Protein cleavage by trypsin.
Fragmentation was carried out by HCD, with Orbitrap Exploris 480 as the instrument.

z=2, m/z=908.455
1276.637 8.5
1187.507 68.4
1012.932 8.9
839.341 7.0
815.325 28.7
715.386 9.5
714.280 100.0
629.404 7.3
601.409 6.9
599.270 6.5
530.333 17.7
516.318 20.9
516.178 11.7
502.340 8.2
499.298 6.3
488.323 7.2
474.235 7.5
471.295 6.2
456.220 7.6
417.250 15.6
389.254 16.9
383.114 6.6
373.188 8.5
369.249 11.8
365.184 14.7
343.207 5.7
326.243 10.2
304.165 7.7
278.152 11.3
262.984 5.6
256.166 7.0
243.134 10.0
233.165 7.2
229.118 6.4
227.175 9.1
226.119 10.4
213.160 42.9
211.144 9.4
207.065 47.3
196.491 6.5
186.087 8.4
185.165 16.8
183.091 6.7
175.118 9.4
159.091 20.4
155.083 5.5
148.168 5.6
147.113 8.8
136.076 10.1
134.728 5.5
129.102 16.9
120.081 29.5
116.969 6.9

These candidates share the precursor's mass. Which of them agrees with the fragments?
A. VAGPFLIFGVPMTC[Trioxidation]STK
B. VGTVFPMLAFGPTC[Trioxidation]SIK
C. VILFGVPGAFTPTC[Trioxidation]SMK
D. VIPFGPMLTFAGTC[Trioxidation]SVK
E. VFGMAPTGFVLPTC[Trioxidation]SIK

C
Ion types: b and y; matched: 2 for A, 2 for B, 11 for C, 2 for D and 3 for E.

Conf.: 90%
Fragment ions:
| m/z | ion |
|---|---|
| 714.28 | y6 |
| 1187.51 | y11 |
| 213.16 | b2 |
| 120.08 | immonium F |
| 815.33 | y7 |
| 530.33 | b5 |
| 129.10 | y1-18 |
| 185.17 | a2 |
| 417.25 | internal LFGV |
| 365.18 | y3 |
| 516.18 | y4 |
| 278.15 | y2 |
| 226.12 | internal PGA |
| 326.24 | b3 |
| 227.18 | internal IL |
| 147.11 | y1 |
| 373.19 | internal PGAF |
| 502.34 | a5 |
| 304.17 | internal FGV |
| 474.24 | internal PGAFT |
| 629.40 | b6 |
| 601.41 | a6 |
| 155.08 | internal PG |